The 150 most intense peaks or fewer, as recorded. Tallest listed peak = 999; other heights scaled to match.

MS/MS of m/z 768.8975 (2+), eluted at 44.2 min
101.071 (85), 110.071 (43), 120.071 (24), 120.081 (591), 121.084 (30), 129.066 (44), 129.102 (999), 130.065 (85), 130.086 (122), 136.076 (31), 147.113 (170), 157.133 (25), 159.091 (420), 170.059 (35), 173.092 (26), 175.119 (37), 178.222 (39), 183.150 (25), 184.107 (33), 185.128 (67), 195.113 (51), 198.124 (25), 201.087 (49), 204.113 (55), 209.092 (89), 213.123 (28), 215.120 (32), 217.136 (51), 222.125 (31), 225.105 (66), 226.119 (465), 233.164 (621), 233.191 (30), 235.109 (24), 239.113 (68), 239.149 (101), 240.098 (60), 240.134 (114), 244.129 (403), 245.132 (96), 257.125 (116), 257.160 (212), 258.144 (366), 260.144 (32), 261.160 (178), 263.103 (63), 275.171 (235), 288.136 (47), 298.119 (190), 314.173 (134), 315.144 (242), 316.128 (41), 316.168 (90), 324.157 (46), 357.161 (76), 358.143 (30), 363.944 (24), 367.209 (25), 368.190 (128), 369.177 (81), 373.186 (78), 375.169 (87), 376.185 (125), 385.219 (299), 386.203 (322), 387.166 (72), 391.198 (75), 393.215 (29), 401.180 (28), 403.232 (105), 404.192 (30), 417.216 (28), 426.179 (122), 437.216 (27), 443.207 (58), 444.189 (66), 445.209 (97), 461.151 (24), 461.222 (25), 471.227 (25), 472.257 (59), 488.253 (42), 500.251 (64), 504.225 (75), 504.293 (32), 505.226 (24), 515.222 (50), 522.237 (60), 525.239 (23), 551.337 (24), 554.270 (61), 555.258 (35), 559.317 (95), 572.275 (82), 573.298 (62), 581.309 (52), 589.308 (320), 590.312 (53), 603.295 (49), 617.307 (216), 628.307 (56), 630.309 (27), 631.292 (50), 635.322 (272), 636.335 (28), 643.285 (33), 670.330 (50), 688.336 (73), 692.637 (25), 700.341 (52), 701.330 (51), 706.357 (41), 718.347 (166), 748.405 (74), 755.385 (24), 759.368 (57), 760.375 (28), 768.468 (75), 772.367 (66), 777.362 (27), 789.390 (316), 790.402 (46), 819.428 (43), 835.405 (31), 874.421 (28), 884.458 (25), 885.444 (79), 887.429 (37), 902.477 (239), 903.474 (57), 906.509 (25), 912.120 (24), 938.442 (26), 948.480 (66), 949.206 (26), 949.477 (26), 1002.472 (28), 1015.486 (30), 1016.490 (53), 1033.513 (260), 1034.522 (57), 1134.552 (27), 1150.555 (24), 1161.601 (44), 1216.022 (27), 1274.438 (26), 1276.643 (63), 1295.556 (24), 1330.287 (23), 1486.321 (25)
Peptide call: LFDKMLAEWQQK
ID confidence: very strong
Theoretical neutral mass: 1535.7806 Da
Precursor error: -0.1 ppm
Explained intensity: 72%
Backbone bonds with an ion: 10 of 11
Precursor neutral mass: 1535.780 Da
Order not fixed by the main ion series: L1-F2
Ions assigned: 101.071 is Q immonium, 120.081 is F immonium, 121.084 is F immonium M+1, 129.102 is y1-H2O, 130.086 is y1-NH3, 147.113 is y1, 157.133 is int. LA-CO, 159.091 is W immonium, 173.092 is int. AE-CO, 185.128 is int. LA, 201.087 is int. AE, 217.136 is int. ML-CO, 233.164 is a2, 235.109 is int. FD-CO, 244.129 is int. DK, 245.132 is int. ML, 257.125 is int. QQ, 257.160 is y2-H2O, 258.144 is y2-NH3, 260.144 is int. KM, 261.160 is b2, 263.103 is int. FD, 275.171 is y2, 288.136 is int. EW-CO, 298.119 is int. EW-H2O, 314.173 is int. LAE, 315.144 is int. WQ, 316.128 is int. EW, 316.168 is int. MLA, 375.169 is int. DKM, 376.185 is b3, 385.219 is y3-H2O, 386.203 is y3-NH3, 387.166 is int. AEW, 391.198 is int. FDK, 403.232 is y3, 426.179 is int. EWQ-H2O, 444.189 is int. EWQ, 445.209 is int. MLAE, 488.253 is int. DKML, 500.251 is int. LAEW, 515.222 is int. AEWQ, 522.237 is int. FDKM, 572.275 is y4-NH3, 581.309 is y9²⁺, 589.308 is y4, 590.312 is y4 M+1, 617.307 is b5-H2O, 630.309 is y10-NH3²⁺, 635.322 is b5, 700.341 is y5-H2O, 701.330 is y5-NH3, 718.347 is y5, 748.405 is b6, 772.367 is y6-NH3, 789.390 is y6, 884.458 is y7-H2O, 885.444 is y7-NH3, 902.477 is y7, 903.474 is y7 M+1, 948.480 is b8, 949.477 is b8 M+1, 1016.490 is y8-NH3, 1033.513 is y8, 1034.522 is y8 M+1, 1134.552 is b9, 1161.601 is y9, 1276.643 is y10

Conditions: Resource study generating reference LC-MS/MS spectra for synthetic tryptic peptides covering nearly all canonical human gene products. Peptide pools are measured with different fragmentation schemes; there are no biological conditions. Sample conditions: run type: standard. Spectra were acquired by HCD fragmentation. No biological sample was used; the peptides were synthesised.